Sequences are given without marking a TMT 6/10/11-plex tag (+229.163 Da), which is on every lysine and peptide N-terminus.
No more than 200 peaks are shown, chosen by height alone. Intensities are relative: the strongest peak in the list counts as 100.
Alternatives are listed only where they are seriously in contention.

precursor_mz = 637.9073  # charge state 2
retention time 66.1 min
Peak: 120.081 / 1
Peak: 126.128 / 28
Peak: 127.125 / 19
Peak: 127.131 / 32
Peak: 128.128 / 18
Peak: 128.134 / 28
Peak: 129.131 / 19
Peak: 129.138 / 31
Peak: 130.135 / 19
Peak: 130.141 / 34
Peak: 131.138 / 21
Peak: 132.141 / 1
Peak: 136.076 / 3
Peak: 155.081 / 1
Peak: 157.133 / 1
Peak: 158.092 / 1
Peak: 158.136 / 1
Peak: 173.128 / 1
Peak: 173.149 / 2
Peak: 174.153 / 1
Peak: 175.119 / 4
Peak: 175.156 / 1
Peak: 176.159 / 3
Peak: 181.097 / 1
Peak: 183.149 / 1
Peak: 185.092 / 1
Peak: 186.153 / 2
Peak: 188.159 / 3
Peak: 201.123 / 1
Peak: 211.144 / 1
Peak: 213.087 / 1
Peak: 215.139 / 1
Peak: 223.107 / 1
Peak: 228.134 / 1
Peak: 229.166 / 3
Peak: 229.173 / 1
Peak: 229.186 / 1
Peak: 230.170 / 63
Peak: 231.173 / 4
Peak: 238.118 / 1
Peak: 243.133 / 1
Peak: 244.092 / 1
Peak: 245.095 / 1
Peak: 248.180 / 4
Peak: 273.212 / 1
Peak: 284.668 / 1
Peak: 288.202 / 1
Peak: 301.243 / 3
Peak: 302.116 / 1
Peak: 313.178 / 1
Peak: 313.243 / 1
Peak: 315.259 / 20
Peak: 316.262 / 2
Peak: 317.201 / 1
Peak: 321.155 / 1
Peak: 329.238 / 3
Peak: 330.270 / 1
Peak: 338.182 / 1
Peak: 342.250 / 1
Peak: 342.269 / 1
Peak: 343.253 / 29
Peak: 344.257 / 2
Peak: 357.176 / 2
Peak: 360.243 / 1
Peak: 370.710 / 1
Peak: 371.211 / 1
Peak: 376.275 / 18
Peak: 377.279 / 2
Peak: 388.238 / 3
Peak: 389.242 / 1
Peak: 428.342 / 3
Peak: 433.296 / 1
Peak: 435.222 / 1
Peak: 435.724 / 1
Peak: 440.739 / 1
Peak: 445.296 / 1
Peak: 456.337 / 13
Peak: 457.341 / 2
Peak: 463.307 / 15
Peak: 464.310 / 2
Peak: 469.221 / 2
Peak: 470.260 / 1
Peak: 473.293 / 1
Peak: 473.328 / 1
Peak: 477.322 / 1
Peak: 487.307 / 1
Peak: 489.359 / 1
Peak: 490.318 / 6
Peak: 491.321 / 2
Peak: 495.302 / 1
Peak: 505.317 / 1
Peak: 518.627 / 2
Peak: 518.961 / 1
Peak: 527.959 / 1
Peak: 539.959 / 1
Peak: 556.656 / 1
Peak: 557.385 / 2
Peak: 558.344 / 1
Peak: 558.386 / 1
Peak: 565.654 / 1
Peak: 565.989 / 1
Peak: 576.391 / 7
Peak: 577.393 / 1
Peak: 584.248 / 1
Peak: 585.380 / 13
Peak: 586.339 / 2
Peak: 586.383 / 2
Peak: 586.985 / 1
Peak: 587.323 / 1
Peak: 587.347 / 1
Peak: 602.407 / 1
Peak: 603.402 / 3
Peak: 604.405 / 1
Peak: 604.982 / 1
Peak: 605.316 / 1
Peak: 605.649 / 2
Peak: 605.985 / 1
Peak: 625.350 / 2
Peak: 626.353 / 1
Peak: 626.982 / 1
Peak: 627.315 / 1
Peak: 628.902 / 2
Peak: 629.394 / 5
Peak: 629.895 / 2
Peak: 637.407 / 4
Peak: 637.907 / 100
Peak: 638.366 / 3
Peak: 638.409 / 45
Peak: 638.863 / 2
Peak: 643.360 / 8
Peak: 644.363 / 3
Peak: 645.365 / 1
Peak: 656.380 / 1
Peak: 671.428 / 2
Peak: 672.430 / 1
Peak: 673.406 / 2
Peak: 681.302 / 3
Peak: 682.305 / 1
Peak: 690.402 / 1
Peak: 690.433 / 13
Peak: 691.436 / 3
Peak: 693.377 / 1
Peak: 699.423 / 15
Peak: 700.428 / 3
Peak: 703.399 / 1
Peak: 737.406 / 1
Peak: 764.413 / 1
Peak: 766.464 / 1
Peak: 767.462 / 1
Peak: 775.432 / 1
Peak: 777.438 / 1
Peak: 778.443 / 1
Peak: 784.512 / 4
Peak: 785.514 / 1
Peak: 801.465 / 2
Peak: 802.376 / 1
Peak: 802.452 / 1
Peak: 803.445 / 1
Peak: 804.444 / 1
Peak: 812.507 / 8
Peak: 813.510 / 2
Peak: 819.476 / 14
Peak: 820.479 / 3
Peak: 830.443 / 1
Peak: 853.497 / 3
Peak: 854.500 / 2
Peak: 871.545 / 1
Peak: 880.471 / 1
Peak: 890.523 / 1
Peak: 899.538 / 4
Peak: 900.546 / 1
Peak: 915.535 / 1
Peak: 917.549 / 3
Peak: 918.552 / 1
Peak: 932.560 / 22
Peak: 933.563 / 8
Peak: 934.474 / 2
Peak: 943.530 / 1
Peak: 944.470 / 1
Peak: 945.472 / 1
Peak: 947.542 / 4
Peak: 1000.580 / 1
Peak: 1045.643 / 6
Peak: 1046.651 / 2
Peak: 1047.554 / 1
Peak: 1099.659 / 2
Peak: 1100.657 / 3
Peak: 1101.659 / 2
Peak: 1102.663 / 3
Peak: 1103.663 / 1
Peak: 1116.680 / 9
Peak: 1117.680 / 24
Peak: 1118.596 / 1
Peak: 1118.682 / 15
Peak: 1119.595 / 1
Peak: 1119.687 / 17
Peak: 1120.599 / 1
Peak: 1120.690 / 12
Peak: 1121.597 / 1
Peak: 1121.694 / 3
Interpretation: IIENLSK, probability 99%
PTMs: only the fixed ones
Molecular formula: C52[13C]8H105N11[15N]2O16
Calculated mass: 1273.8011 Da
Explained intensity: 73%
Cleavages seen: 6 of 6
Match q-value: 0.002
Precursor neutral mass: 1273.800 Da
Ion assignments:
126.128: reporter ion
127.125: reporter ion
127.131: reporter ion
128.128: reporter ion
128.134: reporter ion
129.131: reporter ion
129.138: reporter ion
130.135: reporter ion
130.141: reporter ion
131.138: reporter ion
132.141: reporter ion+i
173.128: internal-LS-CO
201.123: internal-LS
215.139: internal-IE-CO
228.134: internal-NL
230.170: cleaved tag
231.173: cleaved tag+i
243.133: internal-IE
244.092: internal-EN
315.259: a1
316.262: a1+i
343.253: b1
344.257: b1+i
357.176: internal-IEN
376.275: y1
377.279: y1+i
428.342: a2
445.296: y2-H2O
456.337: b2
457.341: b2+i
463.307: y2
464.310: y2+i
470.260: internal-IENL
557.385: a3
558.386: a3+i
576.391: y3
577.393: y3+i
585.380: b3
586.383: b3+i
628.902: precursor-H2O^2
629.394: precursor-NH3^2
629.895: precursor-NH3^2+i
637.907: precursor^2
638.409: precursor^2+i
671.428: a4
672.430: a4+i
673.406: y4-NH3
690.433: y4
691.436: y4+i
699.423: b4
700.428: b4+i
784.512: a5
785.514: a5+i
801.465: y5-H2O
802.452: y5-NH3
812.507: b5
813.510: b5+i
819.476: y5
820.479: y5+i
871.545: a6
899.538: b6
900.546: b6+i
915.535: y6-NH3
932.560: y6
933.563: y6+i
Another precursor seems to contribute: IAFENLANR [z=2] - y1 175.119, y5 587.323, b4 690.402, b5 804.444, y8 934.474

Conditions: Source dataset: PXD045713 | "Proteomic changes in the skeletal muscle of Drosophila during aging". The origin of the sample is Drosophila melanogaster. Protein cleavage by trypsin. Fragmentation: HCD; instrument: Orbitrap Fusion.